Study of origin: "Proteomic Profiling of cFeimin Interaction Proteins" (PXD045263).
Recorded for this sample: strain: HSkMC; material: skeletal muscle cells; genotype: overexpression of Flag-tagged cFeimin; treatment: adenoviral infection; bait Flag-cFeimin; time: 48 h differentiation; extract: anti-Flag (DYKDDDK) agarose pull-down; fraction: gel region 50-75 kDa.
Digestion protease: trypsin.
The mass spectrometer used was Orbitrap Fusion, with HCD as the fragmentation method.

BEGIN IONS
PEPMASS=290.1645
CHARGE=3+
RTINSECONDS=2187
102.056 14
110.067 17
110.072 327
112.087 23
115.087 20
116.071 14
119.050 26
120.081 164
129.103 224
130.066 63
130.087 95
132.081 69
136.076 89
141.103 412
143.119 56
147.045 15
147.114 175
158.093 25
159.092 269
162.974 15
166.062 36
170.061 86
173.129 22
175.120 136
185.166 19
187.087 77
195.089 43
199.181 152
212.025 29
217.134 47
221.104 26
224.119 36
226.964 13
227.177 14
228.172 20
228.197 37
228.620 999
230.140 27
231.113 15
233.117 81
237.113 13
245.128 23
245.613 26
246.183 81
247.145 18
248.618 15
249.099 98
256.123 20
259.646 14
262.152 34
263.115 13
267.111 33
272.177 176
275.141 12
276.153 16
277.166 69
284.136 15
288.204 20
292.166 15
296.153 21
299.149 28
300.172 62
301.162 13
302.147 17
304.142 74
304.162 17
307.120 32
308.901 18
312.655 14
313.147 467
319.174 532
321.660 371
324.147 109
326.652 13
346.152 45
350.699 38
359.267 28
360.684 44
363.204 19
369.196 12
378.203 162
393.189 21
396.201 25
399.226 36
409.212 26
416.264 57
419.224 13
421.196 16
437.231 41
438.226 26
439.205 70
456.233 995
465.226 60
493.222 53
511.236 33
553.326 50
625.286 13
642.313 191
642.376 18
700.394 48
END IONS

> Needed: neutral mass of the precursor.
867.472 Da, found by subtracting 1.00728 from the m/z and multiplying the difference by 3.

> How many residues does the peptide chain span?
Its length is 7 residues.

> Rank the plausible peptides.
LLWHGSR (99%)

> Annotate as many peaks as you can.
y1 (175.120); y2 (262.152); y3 (319.174); y4 (456.233); y4++ (228.620); y5 (642.313); y5++ (321.660); y6++ (378.203); b2 (227.177); y1-NH3 (158.093); y2-NH3 (245.128); y3-H2O (301.162); y3-NH3 (302.147); y4-H2O (438.226); y4-NH3 (439.205); y5-NH3 (625.286); y5-H2O++ (312.655); y5-NH3++ (313.147); y6-H2O++ (369.196); a2 (199.181); int. HG (195.089); int. LW-CO (272.177); int. WH-CO (296.153); int. LW (300.172); int. WH (324.147); int. LWH (437.231); immonium H (110.072); immonium R-NH3 (112.087); immonium W (159.092)

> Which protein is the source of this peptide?
Poly [ADP-ribose] polymerase 2 (PARP2, Q9UGN5), residues 425 to 431; the same sequence is also encoded elsewhere (other genes: 1).

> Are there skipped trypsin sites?
None were missed.